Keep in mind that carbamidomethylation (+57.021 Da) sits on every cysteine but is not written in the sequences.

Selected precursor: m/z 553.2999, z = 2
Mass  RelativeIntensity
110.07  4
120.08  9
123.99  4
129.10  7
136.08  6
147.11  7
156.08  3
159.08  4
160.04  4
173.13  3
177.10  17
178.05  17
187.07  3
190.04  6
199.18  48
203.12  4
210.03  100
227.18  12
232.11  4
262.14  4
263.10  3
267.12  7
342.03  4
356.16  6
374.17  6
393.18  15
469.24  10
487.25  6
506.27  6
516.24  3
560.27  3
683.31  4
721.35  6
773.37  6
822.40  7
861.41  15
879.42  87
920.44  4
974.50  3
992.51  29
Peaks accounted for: y1 +K at 147.11, y2 +D at 262.14, y3 +M at 393.18, y4 +I at 506.27, y6 +NT at 721.35, y7 +T at 822.40, y8 +G at 879.42, y9 +L at 992.51, b2 +IL at 227.18, y1-18 at 129.10, y8-18 at 861.41, y9-18 at 974.50, a2 at 199.18, internal GT at 159.08, internal GTNT at 374.17
Suggested sequence: ILGTNTIMDK
Confidence in the match: 99%
Precursor mass error: +0.3 ppm; Share of listed intensity explained: 51%; Backbone bonds with an ion: 8 of 9; Neutral mass: 1104.585 Da; Specificity: one end was not made by the enzyme

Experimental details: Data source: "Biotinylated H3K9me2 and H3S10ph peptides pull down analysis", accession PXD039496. Sample source (organism): Mus musculus. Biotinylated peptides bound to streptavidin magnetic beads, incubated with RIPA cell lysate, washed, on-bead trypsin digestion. Recorded for this sample: strain: EGFP-SSC cell line; material: spermatogonial stem cell lysate; treatment: H3S10ph peptide bait; time: 48 h differentiation co-culture; extract: biotin-streptavidin peptide pull-down, on-bead digest. The enzyme used for digestion was trypsin. Instrument: Orbitrap Fusion Lumos. Fragment m/z values are singly charged equivalents where a charge could be assigned, and as recorded otherwise.